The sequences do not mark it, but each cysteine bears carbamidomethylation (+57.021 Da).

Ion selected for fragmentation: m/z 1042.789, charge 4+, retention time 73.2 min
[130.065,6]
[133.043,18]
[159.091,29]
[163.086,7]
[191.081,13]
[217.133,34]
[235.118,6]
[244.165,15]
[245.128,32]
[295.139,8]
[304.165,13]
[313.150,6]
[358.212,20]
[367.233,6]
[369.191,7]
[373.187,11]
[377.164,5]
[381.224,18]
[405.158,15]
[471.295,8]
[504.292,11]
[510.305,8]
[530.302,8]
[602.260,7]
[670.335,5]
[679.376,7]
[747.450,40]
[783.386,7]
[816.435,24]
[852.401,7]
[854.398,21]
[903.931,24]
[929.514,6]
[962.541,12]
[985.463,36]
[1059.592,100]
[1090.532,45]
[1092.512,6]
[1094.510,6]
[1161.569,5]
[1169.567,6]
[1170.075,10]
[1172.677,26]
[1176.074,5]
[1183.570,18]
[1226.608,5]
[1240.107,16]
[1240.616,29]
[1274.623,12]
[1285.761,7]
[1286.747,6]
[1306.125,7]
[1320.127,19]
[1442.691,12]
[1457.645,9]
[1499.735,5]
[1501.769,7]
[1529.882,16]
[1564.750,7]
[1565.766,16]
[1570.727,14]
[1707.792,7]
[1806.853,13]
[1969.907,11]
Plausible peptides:
1) CLQQ[+0.9840]ALHTFQNDIHVYPIWLCPFILPSQPGLVHPK (60%)
2) CLQ[+0.9840]QALHTFQNDIHVYPIWLCPFILPSQPGLVHPK (40%)
Protein match: Delta(24)-sterol reductase (DHCR24, Q15392) | Species: Homo sapiens | Precursor neutral mass: 4167.127 Da
Labelled peaks for the leading candidate:
244.165  y2
381.224  y3
747.450  y7
962.541  y9
1059.592  y10
530.302  y10++
1172.677  y11
1285.761  y12
1529.882  y14
602.260  b5
852.401  b7
1457.645  b12
1570.727  b13
1707.792  b14
854.398  b14++
1806.853  b15
903.931  b15++
1969.907  b16
985.463  b16++
1090.532  b18++
1183.570  b19++
1240.107  b20++
1320.127  b21++
133.043  a1
217.133  PF-CO internal
235.118  HP internal
245.128  PF internal
295.139  PSQ-H2O internal
313.150  PSQ internal
358.212  PFI internal
367.233  PGLV internal
405.158  CPF internal
471.295  PFIL internal
504.292  PGLVH internal
510.305  PIWL internal
670.335  PIWLC internal
159.091  imm W
1240.616  b20++ isotope

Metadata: Organism(s): Homo sapiens. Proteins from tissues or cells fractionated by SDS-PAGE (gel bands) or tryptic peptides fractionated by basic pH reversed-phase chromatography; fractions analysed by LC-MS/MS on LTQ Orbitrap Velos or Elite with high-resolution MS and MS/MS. Recorded for this sample: clinical group: histologically normal; time: fetal; material: testis; extract: basic reversed-phase peptide fractionation; method: basic reversed-phase fractionation, LTQ Orbitrap Elite; fraction: 03. Proteins were cut into peptides with trypsin. Tandem mass spectra were obtained by HCD.